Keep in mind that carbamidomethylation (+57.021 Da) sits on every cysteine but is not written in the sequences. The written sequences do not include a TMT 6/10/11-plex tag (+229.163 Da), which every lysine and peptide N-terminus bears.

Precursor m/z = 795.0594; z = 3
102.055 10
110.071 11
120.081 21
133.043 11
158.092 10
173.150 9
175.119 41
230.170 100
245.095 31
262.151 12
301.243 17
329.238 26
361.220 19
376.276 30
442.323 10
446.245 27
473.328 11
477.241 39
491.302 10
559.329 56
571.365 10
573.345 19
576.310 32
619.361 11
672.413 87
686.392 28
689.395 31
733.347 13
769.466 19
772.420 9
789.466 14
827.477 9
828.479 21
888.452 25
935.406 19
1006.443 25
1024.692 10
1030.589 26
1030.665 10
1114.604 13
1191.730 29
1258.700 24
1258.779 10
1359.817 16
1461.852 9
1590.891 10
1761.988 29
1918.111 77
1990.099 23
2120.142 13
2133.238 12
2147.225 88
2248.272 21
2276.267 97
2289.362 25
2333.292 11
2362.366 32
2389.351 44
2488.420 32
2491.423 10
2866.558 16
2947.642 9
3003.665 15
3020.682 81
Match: SEIIPM[Oxidation]FSNLASDEQDSVR (0.99)
PTMs: oxidation on M6
Molecular formula: C98[13C]4H164N25[15N]O37S
Theoretical neutral mass: 2382.1576 Da
Share of listed intensity explained: 27%
Backbone bonds with an ion: 9 of 18
Taxon: Homo sapiens
Neutral mass: 2382.156 Da
Residues the ladder does not order: S1-E2, M6-L10, S12-D13, E14-D16, S17-V18
Assigned peaks:
175.12: y1
361.22: y3
733.35: y6
935.41: y8
1006.44: y9
446.25: b2
559.33: b3
672.41: b4
769.47: b5
158.09: y1-NH3
102.06: immonium E
120.08: immonium F
230.17: tag ion

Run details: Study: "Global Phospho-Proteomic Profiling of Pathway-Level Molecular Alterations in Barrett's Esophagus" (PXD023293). Derived from Homo sapiens. Enzyme: trypsin. Instrument used: Q Exactive HF-X. Where isotope peaks gave a fragment's charge, it was converted to its singly charged m/z.